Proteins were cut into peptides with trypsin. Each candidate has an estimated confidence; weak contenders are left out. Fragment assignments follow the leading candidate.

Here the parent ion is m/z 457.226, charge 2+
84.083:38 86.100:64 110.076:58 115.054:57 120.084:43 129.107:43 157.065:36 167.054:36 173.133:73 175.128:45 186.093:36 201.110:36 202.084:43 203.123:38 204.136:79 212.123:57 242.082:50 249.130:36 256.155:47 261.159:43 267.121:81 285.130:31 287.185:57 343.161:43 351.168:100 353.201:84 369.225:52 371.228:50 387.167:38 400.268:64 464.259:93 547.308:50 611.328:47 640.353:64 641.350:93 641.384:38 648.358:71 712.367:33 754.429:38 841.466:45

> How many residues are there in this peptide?
Number of residues: 8.

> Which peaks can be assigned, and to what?
351.168 = y3; 464.259 = y4; 204.136 = y2; 611.328 = y5; 120.084 = immonium F; 202.084 = b2; 712.367 = y6

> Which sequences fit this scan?
- SNTFLM[+15.9949]GK: secure, 99%

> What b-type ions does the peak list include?
b2.

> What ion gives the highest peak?
Ion: y3. m/z: 351.168. Corresponds to the last 3 residues (MGK), charge 1+.

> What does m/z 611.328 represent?
m/z 611.328 is due to y5, that is, the last 5 residues (FLMGK), charge 1+.

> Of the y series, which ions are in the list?
y2, y3, y4, y5 and y6.